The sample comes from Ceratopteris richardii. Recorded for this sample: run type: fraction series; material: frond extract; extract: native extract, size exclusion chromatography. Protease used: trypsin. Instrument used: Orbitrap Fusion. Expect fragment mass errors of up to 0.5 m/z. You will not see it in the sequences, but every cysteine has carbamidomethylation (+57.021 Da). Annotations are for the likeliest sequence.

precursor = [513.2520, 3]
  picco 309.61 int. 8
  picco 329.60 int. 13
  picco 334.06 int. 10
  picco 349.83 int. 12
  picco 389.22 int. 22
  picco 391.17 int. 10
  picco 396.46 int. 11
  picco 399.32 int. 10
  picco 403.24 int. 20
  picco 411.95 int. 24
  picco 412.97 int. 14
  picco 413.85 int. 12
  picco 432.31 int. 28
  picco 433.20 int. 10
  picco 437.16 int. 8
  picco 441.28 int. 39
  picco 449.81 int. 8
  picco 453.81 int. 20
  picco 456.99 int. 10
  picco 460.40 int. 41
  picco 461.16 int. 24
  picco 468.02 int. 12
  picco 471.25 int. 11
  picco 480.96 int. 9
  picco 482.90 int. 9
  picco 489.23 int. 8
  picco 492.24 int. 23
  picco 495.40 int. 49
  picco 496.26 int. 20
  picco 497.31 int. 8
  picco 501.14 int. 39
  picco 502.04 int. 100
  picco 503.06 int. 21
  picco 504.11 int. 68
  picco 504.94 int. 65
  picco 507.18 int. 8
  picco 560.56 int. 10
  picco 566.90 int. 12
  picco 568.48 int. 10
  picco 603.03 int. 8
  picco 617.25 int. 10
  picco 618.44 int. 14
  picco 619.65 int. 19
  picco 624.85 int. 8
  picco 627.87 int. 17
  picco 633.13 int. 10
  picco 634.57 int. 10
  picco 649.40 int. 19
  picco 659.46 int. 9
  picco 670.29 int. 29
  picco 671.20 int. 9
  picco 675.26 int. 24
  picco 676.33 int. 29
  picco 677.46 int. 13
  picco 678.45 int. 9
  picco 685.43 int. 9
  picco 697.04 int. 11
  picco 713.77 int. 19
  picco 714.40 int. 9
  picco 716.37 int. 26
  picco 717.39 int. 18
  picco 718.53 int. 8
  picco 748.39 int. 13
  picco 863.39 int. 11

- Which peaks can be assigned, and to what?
  y3 at 389.22, y4 at 504.11, y5^2+ at 309.61, y6 at 675.26, y7^2+ at 411.95, y10^2+ at 568.48, b3 at 403.24, b6 at 716.37, b7 at 863.39, b7^2+ at 432.31, b11^2+ at 624.85

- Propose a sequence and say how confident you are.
  RFVPSEFGNDVDR, high

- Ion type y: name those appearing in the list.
  y3, y4, y5, y6, y7 and y10.

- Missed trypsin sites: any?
  Missed sites: 1, after R1.